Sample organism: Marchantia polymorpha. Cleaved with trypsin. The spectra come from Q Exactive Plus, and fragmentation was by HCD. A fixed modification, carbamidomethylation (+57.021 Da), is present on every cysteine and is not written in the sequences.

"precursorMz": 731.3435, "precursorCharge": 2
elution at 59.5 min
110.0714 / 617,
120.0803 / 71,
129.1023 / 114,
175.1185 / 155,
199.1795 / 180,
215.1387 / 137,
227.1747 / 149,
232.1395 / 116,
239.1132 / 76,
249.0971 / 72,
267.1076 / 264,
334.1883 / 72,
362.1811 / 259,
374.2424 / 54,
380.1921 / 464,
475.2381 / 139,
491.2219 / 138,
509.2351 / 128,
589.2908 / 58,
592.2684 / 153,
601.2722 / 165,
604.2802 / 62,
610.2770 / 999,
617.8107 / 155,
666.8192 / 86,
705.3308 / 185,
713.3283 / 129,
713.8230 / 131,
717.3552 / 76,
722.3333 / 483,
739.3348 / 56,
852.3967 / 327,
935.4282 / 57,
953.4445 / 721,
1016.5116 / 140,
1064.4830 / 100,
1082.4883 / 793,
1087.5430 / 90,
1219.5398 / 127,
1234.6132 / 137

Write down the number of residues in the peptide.
Number of residues: 11.

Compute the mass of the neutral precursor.
1460.672 Da, obtained as 2 × (m/z − 1.00728).

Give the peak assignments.
175.12 is y1 +R | 475.24 is y3 +WN | 604.28 is y4 +E | 705.33 is y5 +T | 852.40 is y6 +F | 953.44 is y7 +T | 1082.49 is y8 +E | 1219.54 is y9 +H | 666.82 is y10^2 +L | 380.19 is b3 +ELH | 509.24 is b4 +E | 610.28 is b5 +T | 935.43 is y7-H2O | 1064.48 is y8-H2O | 601.27 is y9-H2O^2 | 362.18 is b3-H2O | 491.22 is b4-H2O | 592.27 is b5-H2O | 739.33 is b6-H2O | 215.14 is a2 | 722.33 is parent-H2O^2 | 239.11 is internal HE-CO | 249.10 is internal HE-H2O | 267.11 is internal HE | 110.07 is immonium H | 120.08 is immonium F

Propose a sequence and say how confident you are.
ELHETFTEWNR - confident, 99%

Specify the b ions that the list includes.
b3, b4 and b5.

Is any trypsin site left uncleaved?
Zero.

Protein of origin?
6-phosphogluconate dehydrogenase, decarboxylating (Mp_5g10660, A0AAF6BH09), residues 219 to 229.

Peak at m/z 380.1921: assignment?
The annotation at m/z 380.1921 is b3, which stands for the first 3 residues (ELH), charge 1+.